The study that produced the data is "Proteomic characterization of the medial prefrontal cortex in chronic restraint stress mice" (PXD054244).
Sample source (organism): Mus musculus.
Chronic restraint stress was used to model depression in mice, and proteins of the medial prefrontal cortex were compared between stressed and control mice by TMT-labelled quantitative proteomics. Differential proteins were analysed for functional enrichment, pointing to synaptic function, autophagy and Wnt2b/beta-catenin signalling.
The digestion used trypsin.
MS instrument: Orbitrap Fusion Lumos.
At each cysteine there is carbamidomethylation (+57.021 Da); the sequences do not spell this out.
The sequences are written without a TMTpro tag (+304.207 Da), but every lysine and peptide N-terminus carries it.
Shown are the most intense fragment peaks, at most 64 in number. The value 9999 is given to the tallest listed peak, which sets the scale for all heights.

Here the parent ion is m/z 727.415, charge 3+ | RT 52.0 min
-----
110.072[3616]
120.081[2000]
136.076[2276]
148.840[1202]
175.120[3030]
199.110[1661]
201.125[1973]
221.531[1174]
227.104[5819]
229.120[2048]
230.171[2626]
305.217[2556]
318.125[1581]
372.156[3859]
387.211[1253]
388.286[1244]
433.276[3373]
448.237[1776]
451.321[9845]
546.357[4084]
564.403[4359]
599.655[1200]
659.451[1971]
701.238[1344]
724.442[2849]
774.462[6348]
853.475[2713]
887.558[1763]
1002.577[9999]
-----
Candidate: QLLDLDPEVECLK
Estimated confidence: near certain, 99%
Elemental formula: C84[13C]14H164N18[15N]4O30S
Calculated monoisotopic mass: 2179.2056 Da
Intensity explained: 69%
Protein match: Golgi phosphoprotein 3 (Golph3, Q9CRA5)
Position in protein: 270-282
Stretches of unproven order: P7-V9
Fragment matches:
1002.58,b6
451.32,y1
774.46,b4
227.10,internal-PE
564.40,y2
546.36,b2
433.28,b1
724.44,y3
853.48,y4
305.22,whole tag
229.12,internal-LD
201.13,internal-LD-CO
659.45,b3
887.56,b5
199.11,internal-PE-CO